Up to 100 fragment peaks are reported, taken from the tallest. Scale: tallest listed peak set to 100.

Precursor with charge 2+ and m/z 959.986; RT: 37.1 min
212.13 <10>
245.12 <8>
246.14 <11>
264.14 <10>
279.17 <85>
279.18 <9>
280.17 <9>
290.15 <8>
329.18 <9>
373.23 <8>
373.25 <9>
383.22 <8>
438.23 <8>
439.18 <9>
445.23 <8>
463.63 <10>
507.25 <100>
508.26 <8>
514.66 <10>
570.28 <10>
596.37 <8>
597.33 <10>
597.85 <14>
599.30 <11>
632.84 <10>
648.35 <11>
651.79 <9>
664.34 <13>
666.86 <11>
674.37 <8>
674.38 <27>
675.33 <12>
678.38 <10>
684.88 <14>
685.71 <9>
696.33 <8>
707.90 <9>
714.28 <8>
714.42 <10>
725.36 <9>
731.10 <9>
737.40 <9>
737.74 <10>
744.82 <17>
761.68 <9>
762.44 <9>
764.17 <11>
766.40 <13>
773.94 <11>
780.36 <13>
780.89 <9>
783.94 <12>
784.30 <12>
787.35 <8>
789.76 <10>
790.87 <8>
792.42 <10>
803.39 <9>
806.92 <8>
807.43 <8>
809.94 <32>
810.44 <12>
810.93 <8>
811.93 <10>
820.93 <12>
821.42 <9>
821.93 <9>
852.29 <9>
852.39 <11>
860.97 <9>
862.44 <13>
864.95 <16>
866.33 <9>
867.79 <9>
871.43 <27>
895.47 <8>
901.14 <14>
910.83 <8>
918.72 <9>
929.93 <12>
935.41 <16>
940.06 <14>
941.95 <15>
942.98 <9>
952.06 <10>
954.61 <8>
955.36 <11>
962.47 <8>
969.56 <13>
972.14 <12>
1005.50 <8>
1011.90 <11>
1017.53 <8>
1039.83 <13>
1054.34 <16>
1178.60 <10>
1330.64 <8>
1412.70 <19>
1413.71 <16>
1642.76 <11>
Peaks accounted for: 279.17 is y(2), 507.25 is y(4), 792.42 is y(7), 714.42 is b(7), 969.56 is b(9), 1412.70 is b(14), 597.33 is b(6)-H2O, 696.33 is b(7)-H2O, 852.39 is b(8)-H2O, 508.26 is y(4) iso1, 1413.71 is b(14) iso1
Candidate peptides: {"FLDAPAVRVTGADVPMPY": "low", "LIDNNDVSIFGDTILVNG": "very low"}
Measured neutral mass: 1917.957 Da

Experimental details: organism=Homo sapiens. Conditions of this sample: material: neural retina; clinical group: healthy (no visual impairment). The proteins had been digested by chymotrypsin. Mass spectrometer used: timsTOF Pro 2. The fragment scans are low resolution (about ±0.5 m/z).